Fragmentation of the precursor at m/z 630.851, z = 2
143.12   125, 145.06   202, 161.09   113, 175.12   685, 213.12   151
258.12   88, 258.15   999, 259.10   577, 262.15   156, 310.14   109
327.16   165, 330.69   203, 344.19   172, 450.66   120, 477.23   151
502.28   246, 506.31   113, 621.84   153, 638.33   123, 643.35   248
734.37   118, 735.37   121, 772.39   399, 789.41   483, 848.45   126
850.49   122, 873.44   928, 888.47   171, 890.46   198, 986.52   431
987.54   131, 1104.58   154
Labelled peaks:
ion	m/z
y1	175.12
y2	262.15
y5^2	330.69
y6	789.41
y7	890.46
y8^2	502.28
b2	145.06
b3	258.15
y5-NH3	643.35
y6-NH3	772.39
y7-NH3	873.44
y8-NH3	986.52
precursor-H2O^2	621.84
Possible identities: {"SGLLTEEIRSR": 0.99}
Mods: none
Theoretical neutral mass: 1259.6834 Da
Explained intensity: 64%
Bonds covered: 7 of 10
Source protein: Alpha-2-macroglobulin like 1 (A2ML1, F6YA47)
Residues: 994-1004
Species: Equus caballus
Neutral mass: 1259.687 Da
Residues the ladder does not order: S1-G2, E7-R9

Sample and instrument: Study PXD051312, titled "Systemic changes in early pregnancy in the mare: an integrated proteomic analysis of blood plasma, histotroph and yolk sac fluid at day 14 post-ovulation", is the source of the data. The sample material stems from Equus caballus. The proteins had been digested by trypsin. Fragmentation by HCD.